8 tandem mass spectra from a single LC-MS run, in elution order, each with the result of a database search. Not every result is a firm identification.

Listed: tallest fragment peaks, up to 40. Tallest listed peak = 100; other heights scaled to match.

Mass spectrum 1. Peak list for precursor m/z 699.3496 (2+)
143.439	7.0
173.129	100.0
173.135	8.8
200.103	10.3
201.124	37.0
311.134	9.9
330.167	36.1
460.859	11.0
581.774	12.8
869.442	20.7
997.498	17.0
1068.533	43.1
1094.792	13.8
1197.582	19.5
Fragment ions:
869.442 y7+
997.498 y8+
1068.533 y9+
1197.582 y10+
201.124 b2+
330.167 b3+
173.129 a2+
200.103 int. AQ
First choice: SLEAQADK[Carbamidomethyl]YSTK
Probability: 20%
Next best: SLEAQAD[Carbamidomethyl]KYSTK [15%]
These differ only in where the modification sits.

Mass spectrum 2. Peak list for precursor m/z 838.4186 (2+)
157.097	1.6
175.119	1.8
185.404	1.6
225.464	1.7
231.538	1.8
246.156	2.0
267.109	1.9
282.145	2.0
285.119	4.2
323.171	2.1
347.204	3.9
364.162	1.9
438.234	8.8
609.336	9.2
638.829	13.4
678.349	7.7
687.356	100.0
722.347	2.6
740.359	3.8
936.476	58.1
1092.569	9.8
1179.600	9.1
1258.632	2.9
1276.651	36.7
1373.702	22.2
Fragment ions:
175.119 y1+
246.156 y2+
347.204 y3+
609.336 y5+
936.476 y8+
1092.569 y9+
1179.600 y10+
1276.651 y11+
638.829 y11++
1373.702 y12+
687.356 y12++
740.359 b8+
1258.632 y11-H2O+
678.349 y12-H2O++
285.119 b4-H2O+
722.347 b8-H2O+
282.145 int. SPP
438.234 int. PPSK[Formyl]
First choice: AGSSPPSK[Formyl]PTEYVTAR
Probability: 90%
Next best: none close

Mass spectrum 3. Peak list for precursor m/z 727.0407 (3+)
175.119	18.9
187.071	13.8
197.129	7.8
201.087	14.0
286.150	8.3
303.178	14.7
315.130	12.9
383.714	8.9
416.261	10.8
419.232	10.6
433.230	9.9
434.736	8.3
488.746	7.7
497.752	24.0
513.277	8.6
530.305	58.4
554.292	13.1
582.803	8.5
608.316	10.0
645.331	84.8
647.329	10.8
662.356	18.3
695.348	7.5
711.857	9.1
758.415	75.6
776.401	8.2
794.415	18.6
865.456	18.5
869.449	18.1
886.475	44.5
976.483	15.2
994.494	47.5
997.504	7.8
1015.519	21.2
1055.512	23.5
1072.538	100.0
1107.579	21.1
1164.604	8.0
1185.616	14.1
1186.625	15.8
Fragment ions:
175.119 y1+
303.178 y2+
416.261 y3+
530.305 y4+
645.331 y5+
758.415 y6+
886.475 y7+
1015.519 y8+
1072.538 y9+
1185.616 y10+
608.316 b5+
695.348 b6+
794.415 b7+
865.456 b8+
433.230 b8++
994.494 b9+
497.752 b9++
1107.579 b10+
554.292 b10++
1164.604 b11+
582.803 b11++
647.329 b12++
286.150 y2-NH3+
513.277 y4-NH3+
869.449 y7-NH3+
434.736 y7-H2O++
997.504 y8-H2O+
1055.512 y9-NH3+
776.401 b7-H2O+
976.483 b9-H2O+
488.746 b9-H2O++
187.071 int. AD
201.087 int. AE
315.130 int. GEQ
1186.625 y10+ isotope
First choice: [Formyl]-KKHADSVAELGEQIDNLQR
Probability: 85%
Next best: none close

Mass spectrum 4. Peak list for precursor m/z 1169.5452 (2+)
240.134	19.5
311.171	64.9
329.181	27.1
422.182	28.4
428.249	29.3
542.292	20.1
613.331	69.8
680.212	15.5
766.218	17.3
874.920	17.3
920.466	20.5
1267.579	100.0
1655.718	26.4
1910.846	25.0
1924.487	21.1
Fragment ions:
422.182 y3+
1267.579 y11+
1910.846 y18+
329.181 b3+
428.249 b4+
542.292 b5+
613.331 b6+
240.134 b2-H2O+
311.171 b3-H2O+
First choice: [Carbamidomethyl]-VTAVNAAGNSEPSEASNFISC[Carbamidomethyl]R
Probability: 40%
Next best: none close

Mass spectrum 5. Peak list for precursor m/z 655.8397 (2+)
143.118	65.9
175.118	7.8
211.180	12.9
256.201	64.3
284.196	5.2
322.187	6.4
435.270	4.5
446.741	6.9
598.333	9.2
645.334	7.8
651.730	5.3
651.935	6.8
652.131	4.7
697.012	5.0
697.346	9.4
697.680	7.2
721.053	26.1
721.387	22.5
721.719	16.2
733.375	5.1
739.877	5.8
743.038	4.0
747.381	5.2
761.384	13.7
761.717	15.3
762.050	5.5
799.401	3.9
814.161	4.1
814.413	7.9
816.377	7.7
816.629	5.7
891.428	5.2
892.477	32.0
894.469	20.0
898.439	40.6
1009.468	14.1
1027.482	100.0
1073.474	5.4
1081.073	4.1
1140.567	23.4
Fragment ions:
175.118 y1+
322.187 y2+
898.439 y7+
1027.482 y8+
1140.567 y9+
284.196 b3+
1009.468 y8-H2O+
143.118 a2+
256.201 a3+
First choice: GLIEGLDYQFR
Probability: 99%
Next best: none close

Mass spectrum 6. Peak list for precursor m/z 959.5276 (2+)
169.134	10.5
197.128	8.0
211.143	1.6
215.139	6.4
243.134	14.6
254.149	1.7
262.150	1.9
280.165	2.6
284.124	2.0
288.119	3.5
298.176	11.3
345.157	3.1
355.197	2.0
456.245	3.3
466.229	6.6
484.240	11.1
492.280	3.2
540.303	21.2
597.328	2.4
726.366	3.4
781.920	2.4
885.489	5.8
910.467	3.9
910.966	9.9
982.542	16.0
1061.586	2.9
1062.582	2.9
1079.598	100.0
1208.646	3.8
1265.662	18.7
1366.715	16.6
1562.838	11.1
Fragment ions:
262.150 y2+
885.489 y7+
982.542 y8+
1079.598 y9+
540.303 y9++
1208.646 y10+
1265.662 y11+
1366.715 y12+
1562.838 y14+
781.920 y14++
243.134 b2+
1061.586 y9-H2O+
1062.582 y9-NH3+
215.139 a2+
169.134 int. PV-CO
197.128 int. PV
211.143 int. IP
254.149 int. PK[Formyl]
280.165 int. PVT-H2O
284.124 int. GEP
288.119 int. TGE
298.176 int. PVT
355.197 int. PVTG
484.240 int. PVTGE
First choice: LEIPVTGEPPPK[Formyl]AIWSR
Probability: 85%
Next best: none close

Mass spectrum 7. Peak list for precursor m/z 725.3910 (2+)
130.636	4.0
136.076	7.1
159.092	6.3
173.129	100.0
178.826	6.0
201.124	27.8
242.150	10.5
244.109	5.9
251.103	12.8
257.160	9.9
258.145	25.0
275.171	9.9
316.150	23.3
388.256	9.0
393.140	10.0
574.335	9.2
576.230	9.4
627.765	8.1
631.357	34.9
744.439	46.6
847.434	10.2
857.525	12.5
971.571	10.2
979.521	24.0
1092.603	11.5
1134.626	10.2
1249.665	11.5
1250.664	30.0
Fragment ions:
275.171 y2+
388.256 y3+
574.335 y4+
631.357 y5+
744.439 y6+
857.525 y7+
971.571 y8+
1134.626 y9+
1249.665 y10+
201.124 b2+
316.150 b3+
257.160 y2-H2O+
258.145 y2-NH3+
576.230 b5-NH3+
173.129 a2+
242.150 int. LQ
244.109 int. GW
393.140 int. DYN
136.076 imm(Y)
159.092 imm(W)
First choice: TVDYNILGWLQK
Probability: 99%
Next best: none close

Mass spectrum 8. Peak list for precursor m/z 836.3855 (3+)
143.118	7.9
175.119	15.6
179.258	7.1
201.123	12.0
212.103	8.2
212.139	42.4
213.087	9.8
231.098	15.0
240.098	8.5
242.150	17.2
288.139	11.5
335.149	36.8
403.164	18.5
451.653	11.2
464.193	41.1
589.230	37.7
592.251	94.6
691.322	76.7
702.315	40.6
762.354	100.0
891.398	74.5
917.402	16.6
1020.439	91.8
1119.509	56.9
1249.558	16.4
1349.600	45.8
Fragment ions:
175.119 y1+
335.149 y2+
464.193 y3+
592.251 y4+
691.322 y5+
762.354 y6+
891.398 y7+
1020.439 y8+
1119.509 y9+
1349.600 y11+
288.139 b2+
403.164 b3+
589.230 b5+
702.315 b6+
917.402 b8+
201.123 int. LS
213.087 int. TE-H2O
231.098 int. TE
242.150 int. QL
First choice: K[Formyl]MDADLSQLQTEVEEAVQEC[Carbamidomethyl]R
Probability: 55%
Next best: [Formyl]-KMDADLSQLQTEVEEAVQEC[Carbamidomethyl]R [30%]
These differ only in where the modification sits.

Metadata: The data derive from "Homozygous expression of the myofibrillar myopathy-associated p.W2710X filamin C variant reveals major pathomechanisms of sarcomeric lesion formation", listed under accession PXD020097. Species: Mus musculus. The study examines homozygous knock-in mice carrying the myofibrillar myopathy-associated filamin C p.W2711X truncation to uncover mechanisms of sarcomeric lesion formation. Type I and type II fibers were laser-microdissected from soleus muscle of homozygous and wild-type mice and compared by label-free spectral-counting proteomics. Sample conditions: material: soleus muscle fiber sarcoplasm, laser-microdissected; extract: tryptic digest. The protease here was trypsin. Mass spectrometer: Q Exactive.